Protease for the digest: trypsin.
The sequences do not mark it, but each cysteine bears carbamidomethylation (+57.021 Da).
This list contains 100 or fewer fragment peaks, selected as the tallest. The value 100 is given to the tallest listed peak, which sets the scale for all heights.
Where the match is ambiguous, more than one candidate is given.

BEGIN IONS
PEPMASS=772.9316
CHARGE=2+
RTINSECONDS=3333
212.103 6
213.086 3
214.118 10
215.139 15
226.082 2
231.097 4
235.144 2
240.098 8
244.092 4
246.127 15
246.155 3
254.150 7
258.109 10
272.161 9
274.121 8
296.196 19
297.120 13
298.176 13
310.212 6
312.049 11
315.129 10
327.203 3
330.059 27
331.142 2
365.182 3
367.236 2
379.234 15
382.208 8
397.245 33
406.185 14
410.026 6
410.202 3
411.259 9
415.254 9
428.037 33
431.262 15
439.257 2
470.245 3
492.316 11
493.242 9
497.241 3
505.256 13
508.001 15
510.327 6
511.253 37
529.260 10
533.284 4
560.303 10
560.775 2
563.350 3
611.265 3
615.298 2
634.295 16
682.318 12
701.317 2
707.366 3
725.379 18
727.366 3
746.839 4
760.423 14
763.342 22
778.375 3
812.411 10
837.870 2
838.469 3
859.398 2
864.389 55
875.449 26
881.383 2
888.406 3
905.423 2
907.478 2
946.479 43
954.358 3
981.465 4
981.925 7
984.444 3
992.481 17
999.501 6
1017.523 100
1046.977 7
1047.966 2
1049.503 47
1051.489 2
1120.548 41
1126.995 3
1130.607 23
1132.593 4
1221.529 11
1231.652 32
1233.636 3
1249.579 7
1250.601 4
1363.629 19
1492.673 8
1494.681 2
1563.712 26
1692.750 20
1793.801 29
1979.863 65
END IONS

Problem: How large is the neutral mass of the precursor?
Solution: 1543.849 Da, the result of (m/z minus 1.00728) times 2.

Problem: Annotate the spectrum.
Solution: y10 (1017.52) | y9 (946.48) | b4-H2O (397.25) | y12 (1231.65) | y8 (875.45) | y11 (1130.61) | b3-H2O (296.20) | y4 (431.26) | y7 (760.42) | internal ENA-H2O (297.12) | internal AAD (258.11) | internal ENA (315.13) | y5 (560.30) | b4 (415.25) | b5-H2O (510.33) | y10-H2O (999.50)

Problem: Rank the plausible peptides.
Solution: VTITIAADSIENAVK [99%]

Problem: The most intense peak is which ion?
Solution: At m/z 1017.523: y10, corresponding to the last 10 residues (AADSIENAVK), charge 1+.

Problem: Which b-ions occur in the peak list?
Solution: b4.

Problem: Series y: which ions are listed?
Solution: y4, y5, y7, y8, y9, y10, y11 and y12.

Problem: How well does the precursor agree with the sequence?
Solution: The theoretical m/z is 772.9301, which gives an error of +1.9 ppm.